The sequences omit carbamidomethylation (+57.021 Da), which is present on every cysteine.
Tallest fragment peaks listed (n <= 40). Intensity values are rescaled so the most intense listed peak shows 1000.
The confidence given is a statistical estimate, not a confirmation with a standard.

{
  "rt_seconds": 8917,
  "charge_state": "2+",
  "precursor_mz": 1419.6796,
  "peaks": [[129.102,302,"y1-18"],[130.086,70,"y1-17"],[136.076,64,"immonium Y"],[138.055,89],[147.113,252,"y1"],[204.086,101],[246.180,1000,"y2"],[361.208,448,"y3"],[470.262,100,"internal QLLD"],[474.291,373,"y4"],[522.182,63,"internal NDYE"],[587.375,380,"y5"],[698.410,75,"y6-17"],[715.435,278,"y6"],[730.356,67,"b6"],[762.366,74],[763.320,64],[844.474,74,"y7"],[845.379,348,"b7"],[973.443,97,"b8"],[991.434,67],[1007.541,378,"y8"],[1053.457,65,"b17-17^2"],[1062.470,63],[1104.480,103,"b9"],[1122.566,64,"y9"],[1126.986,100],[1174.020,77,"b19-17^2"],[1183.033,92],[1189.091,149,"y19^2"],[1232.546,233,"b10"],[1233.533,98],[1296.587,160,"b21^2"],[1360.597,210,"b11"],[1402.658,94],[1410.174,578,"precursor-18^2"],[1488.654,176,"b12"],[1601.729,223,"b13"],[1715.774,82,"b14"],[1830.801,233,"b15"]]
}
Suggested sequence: EMAEIRDQMQQQLNDYEQLLDVK selected as M+1
Chance of being right: 90%
Close rivals: none in contention
Modifications: none; Bond coverage: 18 of 22; Species: Homo sapiens; Residues the ladder does not order: E1-E4, I5-R6

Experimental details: Sample source (organism): Homo sapiens. Digest: trypsin. The technique used to fragment the peptides was HCD.